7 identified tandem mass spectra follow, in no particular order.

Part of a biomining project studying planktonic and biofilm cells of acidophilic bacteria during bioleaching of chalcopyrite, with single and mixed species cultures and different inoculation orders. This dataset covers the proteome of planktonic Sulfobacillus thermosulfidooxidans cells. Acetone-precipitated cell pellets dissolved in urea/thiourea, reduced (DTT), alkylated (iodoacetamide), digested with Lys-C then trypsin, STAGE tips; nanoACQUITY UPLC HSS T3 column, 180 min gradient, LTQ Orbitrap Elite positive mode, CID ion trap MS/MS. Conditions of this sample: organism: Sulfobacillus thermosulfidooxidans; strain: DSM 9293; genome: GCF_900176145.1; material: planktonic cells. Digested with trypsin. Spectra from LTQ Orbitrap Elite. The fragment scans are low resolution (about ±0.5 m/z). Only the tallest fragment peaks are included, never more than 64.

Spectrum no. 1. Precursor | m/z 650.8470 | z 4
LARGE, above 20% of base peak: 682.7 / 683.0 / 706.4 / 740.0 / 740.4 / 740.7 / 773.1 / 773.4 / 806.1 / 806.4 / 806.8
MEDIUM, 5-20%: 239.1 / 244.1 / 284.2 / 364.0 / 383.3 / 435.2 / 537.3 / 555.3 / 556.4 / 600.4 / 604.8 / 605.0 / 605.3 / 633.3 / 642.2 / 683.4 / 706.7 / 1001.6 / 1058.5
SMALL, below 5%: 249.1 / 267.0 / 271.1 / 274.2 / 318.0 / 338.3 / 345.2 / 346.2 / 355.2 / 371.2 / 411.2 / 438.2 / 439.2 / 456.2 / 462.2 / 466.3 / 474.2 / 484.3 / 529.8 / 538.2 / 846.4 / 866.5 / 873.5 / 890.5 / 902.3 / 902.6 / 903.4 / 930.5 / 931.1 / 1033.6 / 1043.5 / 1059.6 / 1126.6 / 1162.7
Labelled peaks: 740.4 [y22^3], 773.1 [y23^3], 806.4 [y24^3], 682.7 [y20^3], 706.4 [y21^3], 683.4 [y7], 284.2 [b3], 555.3 [b6], 383.3 [b4], 537.3 [b6-18], 930.5 [y18^2], 484.3 [b5], 456.2 [a5], 271.1 [y3-18]
Candidate: ALVVTAGEEGSTIHTQGEHIAIPAAK
Match probability: 90%
Next best: -

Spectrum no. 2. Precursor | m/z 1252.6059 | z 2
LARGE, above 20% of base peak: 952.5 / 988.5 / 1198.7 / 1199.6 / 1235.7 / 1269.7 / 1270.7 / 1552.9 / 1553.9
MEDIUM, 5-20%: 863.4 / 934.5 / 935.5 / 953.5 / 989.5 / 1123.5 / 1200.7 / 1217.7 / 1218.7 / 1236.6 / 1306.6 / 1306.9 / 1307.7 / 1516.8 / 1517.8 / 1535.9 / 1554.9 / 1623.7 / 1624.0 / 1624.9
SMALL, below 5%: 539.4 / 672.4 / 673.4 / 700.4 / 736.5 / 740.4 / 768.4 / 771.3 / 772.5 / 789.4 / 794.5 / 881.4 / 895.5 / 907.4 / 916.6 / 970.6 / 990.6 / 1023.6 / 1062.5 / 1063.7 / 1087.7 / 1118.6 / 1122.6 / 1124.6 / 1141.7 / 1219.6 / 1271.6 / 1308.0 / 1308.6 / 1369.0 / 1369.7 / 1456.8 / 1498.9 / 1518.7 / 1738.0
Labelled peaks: 1552.9 [y15], 1553.9 [y15 isotope], 1198.7 [y11], 1269.7 [y12], 988.5 [y9], 1199.6 [y11 isotope], 1270.7 [y12 isotope], 952.5 [b9], 1235.7 [b12], 934.5 [b9-18], 989.5 [y9 isotope], 1217.7 [b12-18], 1516.8 [b15], 1236.6 [b12 isotope], 1624.9 [y16 isotope], 935.5 [b9-18 isotope], 1624.0 [y16], 1517.8 [b15 isotope], 1218.7 [b12-18 isotope], 953.5 [b9 isotope], 1306.6 [b13], 1535.9 [y15-17], 863.4 [b8-18], 1498.9 [b15-18], 768.4 [b7], 1118.6 [b11-18], 672.4 [y6-18], 881.4 [b8], 970.6 [y9-18], 740.4 [a7]
Candidate: VYSESSDLAPSVAPLPSNAEDLDK
Match probability: 90%
Next best: -

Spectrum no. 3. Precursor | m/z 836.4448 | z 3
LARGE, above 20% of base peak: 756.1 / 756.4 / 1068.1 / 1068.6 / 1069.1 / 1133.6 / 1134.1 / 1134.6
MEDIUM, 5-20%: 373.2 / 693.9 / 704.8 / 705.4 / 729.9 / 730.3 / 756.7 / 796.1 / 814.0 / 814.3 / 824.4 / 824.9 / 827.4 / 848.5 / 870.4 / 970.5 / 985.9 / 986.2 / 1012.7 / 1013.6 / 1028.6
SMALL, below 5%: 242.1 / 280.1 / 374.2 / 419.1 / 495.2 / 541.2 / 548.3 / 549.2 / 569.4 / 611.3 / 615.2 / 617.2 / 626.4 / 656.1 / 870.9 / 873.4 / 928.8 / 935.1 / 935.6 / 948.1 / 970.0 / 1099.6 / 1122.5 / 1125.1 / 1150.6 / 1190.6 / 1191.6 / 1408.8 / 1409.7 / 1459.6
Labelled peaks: 1068.6 [y20^2], 1134.1 [y21^2], 756.4 [y21^3], 704.8 [y13^2], 1028.6 [b9], 814.3 [y15^2], 870.4 [y16^2], 373.2 [b3], 242.1 [b2], 970.0 [y18^2], 1408.8 [y13], 1099.6 [b10], 1409.7 [y13 isotope], 374.2 [b3 isotope]
Candidate: LQMPVAQLFAPSSHQLTANGLQR
Match probability: 90%
Next best: -

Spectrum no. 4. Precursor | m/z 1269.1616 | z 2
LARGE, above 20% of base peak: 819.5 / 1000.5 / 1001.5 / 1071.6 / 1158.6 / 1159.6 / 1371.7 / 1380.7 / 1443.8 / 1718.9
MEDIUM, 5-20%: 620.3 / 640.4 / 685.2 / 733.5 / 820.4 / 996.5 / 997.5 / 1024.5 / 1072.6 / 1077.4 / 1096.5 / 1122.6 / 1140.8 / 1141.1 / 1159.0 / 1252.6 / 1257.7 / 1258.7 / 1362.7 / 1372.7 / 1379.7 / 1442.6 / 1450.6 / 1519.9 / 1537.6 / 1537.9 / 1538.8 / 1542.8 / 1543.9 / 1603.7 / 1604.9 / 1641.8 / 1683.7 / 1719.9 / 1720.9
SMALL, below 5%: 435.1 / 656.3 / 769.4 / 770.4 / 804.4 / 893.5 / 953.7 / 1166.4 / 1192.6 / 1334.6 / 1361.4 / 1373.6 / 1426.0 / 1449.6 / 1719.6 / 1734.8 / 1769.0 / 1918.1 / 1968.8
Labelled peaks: 1000.5 [y9], 1158.6 [y11], 1001.5 [y9 isotope], 1371.7 [y13], 1071.6 [y10], 1538.8 [b16 isotope], 1072.6 [y10 isotope], 1537.9 [b16], 996.5 [b10], 1442.6 [y14], 1372.7 [y13 isotope], 733.5 [y6], 620.3 [y5], 1379.7 [b14], 1252.6 [a13], 1362.7 [b14-17], 1141.1 [y22^2], 1257.7 [y12], 1519.9 [b16-18], 997.5 [b10 isotope], 769.4 [b8], 1918.1 [b20], 804.4 [y7], 656.3 [b7], 1449.6 [b15-17], 1769.0 [y17]
Candidate: AADPDVSLQVVANVSAPVALWAMGR
Match probability: 99%
Next best: -

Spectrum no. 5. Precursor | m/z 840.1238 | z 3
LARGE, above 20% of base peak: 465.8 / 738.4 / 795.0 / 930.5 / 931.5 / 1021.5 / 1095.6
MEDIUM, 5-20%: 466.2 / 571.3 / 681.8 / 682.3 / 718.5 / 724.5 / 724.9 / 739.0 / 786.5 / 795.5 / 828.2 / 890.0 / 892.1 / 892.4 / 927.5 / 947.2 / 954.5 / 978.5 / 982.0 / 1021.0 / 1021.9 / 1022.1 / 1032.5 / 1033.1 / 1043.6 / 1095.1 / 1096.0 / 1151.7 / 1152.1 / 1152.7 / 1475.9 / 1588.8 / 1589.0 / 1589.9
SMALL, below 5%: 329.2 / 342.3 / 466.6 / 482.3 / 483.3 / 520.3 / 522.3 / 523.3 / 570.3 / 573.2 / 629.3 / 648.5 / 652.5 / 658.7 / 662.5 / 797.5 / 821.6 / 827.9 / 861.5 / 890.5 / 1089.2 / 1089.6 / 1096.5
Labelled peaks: 930.5 [y8], 795.0 [b15^2], 931.5 [y8 isotope], 738.4 [b14^2], 465.8 [y8^2], 1043.6 [y9], 682.3 [b13^2], 890.0 [y16^2], 571.3 [y5], 892.1 [b17-18^2], 982.0 [y18^2], 1588.8 [b15], 718.5 [y6], 1032.5 [y19^2], 1475.9 [b14], 797.5 [b8], 861.5 [y15^2], 1089.2 [y20^2], 522.3 [y9^2], 342.3 [b3]
Candidate: EIVLTALGEGIHELLPDFPEVAR
Match probability: 99%
Next best: -

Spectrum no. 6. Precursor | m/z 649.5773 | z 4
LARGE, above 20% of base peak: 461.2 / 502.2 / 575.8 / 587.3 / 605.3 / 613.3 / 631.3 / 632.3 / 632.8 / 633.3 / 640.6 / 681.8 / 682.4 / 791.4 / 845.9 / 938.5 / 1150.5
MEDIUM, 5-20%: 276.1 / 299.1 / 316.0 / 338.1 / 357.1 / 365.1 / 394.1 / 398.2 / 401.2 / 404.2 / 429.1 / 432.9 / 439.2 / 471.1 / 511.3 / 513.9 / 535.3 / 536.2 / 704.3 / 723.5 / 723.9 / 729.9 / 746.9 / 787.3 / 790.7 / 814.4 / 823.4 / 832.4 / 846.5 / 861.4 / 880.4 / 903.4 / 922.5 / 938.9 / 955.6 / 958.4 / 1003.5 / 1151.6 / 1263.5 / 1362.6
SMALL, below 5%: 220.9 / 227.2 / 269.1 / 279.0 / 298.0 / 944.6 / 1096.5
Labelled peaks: 631.3 [y6-18], 632.8 [b11^2], 461.2 [y4], 681.8 [b12^2], 1150.5 [b10], 845.9 [b15^2], 938.5 [b18^2], 791.4 [y8], 1003.5 [b9 or y20^2], 832.4 [y17^2], 723.5 [y15^2], 404.2 [y3], 704.3 [b6], 1151.6 [b10 isotope], 1263.5 [b11], 1362.6 [b12], 958.4 [y11-18], 227.2 [b2], 1096.5 [b22^2]
Candidate: LLYEANPMAFLVEQAGGAASTGTQR
Match probability: 90%
Next best: -

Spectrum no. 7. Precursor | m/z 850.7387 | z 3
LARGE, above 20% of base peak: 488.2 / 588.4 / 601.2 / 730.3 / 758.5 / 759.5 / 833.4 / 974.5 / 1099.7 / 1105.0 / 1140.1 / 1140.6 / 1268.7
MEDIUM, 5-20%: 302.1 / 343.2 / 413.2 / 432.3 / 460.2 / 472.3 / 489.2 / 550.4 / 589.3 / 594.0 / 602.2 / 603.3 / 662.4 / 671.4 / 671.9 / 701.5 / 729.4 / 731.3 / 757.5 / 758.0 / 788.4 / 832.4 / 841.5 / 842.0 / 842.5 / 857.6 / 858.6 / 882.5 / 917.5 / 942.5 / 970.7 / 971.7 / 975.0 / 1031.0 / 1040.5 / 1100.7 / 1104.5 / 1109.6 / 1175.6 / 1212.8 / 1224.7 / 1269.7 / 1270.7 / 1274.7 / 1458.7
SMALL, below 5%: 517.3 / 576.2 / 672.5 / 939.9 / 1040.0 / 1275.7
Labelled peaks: 1140.1 [b22^2], 588.4 [b12^2 or y10^2], 974.5 [b19^2], 1104.5 [b21^2], 343.2 [y3], 917.5 [y8], 302.1 [y5^2], 472.3 [y4], 1274.7 [b13], 788.4 [y7], 1031.0 [b20-18^2], 1040.0 [b20^2], 1275.7 [b13 isotope]
Candidate: VLSSFTDGPGTLVTEEENAMEAPR
Match probability: 90%
Next best: -